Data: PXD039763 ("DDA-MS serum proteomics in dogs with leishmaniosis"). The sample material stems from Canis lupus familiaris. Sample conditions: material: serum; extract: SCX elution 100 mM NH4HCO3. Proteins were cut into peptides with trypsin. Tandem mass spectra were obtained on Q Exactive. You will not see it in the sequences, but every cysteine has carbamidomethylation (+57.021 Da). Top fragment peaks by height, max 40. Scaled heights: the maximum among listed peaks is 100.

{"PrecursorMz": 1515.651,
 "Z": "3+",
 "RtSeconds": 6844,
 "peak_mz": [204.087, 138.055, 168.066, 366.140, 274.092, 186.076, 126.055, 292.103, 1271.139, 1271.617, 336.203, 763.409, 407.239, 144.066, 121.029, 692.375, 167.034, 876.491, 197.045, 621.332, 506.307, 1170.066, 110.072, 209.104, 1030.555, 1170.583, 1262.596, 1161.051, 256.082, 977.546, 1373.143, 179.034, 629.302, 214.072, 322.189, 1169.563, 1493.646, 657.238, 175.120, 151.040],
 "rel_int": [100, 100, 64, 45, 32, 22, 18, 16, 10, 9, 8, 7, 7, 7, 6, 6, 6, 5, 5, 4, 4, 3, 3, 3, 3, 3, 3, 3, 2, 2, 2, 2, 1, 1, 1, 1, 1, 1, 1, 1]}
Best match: VVHAVDAALTAFNAQSN(+2204.77)GSYFR with an M+2 precursor, good, 90%
Modifications: an N-glycan of composition HexNAc4Hex5NeuAc2 on N17; Molecular formula: C188H292N36O93; Theoretical neutral mass: 4541.9226 Da; Matched intensity: 88%; Precursor neutral mass: 4543.931 Da (M+2 peak); Residues the ladder does not order: V1-H3, A11-N17, G18-Y20
Annotation: 204.087 = HexNAc oxonium | 138.055 = HexNAc fragment oxonium | 168.066 = HexNAc-2H2O oxonium | 366.140 = HexHexNAc oxonium | 274.092 = NeuAc-H2O oxonium | 186.076 = HexNAc-H2O oxonium | 292.103 = NeuAc oxonium | 1271.139 = Y1 2+ | 336.203 = b3 | 763.409 = b8 | 407.239 = b4 | 144.066 = HexNAc fragment oxonium | 692.375 = b7 | 876.491 = b9 | 621.332 = b6 | 506.307 = b5 | 1170.066 = Y0 2+ iso1 | 110.072 = Imm-H | 209.104 = HA internal | 1030.555 = b11-H2O | 977.546 = b10 | 629.302 = y5 | 322.189 = y2 | 1169.563 = Y0 2+ | 657.238 = HexHexNAcNeuAc oxonium | 175.120 = y1